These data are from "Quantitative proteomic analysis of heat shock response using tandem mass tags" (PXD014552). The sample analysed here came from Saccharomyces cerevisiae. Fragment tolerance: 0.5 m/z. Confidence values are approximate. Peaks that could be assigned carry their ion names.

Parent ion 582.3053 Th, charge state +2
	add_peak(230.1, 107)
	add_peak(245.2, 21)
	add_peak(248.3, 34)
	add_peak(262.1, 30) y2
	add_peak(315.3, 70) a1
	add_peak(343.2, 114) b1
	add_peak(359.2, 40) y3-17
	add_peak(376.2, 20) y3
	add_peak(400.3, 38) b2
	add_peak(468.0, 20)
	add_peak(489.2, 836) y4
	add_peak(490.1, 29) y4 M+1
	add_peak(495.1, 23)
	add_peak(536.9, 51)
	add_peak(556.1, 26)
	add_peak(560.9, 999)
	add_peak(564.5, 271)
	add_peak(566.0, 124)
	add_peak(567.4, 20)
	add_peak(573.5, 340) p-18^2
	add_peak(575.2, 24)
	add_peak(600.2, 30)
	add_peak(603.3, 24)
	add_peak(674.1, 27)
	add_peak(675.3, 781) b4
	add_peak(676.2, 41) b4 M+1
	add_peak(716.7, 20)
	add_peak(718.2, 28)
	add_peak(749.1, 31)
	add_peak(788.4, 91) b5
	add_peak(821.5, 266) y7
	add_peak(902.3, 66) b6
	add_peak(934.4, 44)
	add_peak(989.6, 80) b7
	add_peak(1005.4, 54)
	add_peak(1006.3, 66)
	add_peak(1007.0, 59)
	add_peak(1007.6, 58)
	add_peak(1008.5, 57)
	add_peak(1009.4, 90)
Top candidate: [TMT6plex]-IGC[Carbamidomethyl]DINSR (very high)
Calculated monoisotopic mass: 1162.5967 Da | Precursor error: -0.6 ppm | Matched intensity: 55% | Backbone bonds with an ion: 6 of 7 | Protein: 2-dehydropantoate 2-reductase (PAN5, P38787) | Observed mass: 1162.596 Da